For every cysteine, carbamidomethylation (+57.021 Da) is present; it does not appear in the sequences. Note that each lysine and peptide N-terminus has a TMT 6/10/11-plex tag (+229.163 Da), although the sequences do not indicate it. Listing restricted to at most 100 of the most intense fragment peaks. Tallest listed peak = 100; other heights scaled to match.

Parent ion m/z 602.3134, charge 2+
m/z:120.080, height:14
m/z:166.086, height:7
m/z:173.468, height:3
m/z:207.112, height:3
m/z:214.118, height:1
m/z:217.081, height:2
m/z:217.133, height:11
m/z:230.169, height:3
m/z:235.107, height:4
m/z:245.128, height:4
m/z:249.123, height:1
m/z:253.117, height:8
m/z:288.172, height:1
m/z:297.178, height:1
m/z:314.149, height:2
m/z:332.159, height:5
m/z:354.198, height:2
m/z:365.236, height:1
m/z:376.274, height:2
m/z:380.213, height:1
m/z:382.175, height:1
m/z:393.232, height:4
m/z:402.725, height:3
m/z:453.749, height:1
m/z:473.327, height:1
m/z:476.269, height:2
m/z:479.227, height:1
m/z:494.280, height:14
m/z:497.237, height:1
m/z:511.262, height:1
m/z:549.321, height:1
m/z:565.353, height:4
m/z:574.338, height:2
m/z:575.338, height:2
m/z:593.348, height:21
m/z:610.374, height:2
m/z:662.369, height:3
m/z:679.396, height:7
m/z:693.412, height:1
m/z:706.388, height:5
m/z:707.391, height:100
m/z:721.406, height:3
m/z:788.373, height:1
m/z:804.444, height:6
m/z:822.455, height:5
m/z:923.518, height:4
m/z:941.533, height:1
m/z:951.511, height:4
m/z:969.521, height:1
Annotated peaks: {"166.09": "y1 +F", "253.12": "y2 +S", "497.24": "y4 +PF", "393.23": "b1 +Y", "494.28": "b2 +T", "593.35": "b3 +V", "707.39": "b4 +N", "804.44": "b5 +P", "951.51": "b6 +F", "235.11": "y2-18", "382.18": "y3-18", "479.23": "y4-18", "476.27": "b2-18", "575.34": "b3-18", "365.24": "a1", "565.35": "a3", "679.40": "a4", "923.52": "a6", "214.12": "int VN", "217.13": "int PF-28", "245.13": "int PF", "314.15": "int PFS-18", "332.16": "int PFS", "120.08": "imm F", "230.17": "whole tag"}
Match: YTVNPFSF (99%)
Chemical formula: C56[13C]4H83N10[15N]O15
Monoisotopic mass: 1202.6175 Da
Intensity explained: 83%
Backbone bonds with an ion: 7 of 7
Source protein: Probable alpha/beta-glucosidase agdC (CTHT_0050770, G0SD45)
Taxon: Chaetomium thermophilum
Precursor neutral mass: 1202.612 Da
Order not shown by the fragments: none

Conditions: The sample was sourced from Thermochaetoides thermophila. Conditions of this sample: strain: CGMCC 3.17990; material: mycelium; medium: CCM medium; time: 3 days growth; temperature: 30, 50 and 55 °C mixed in one TMT set; fraction: 18. enzyme=trypsin. Recorded with HCD fragmentation (instrument: Q Exactive Plus).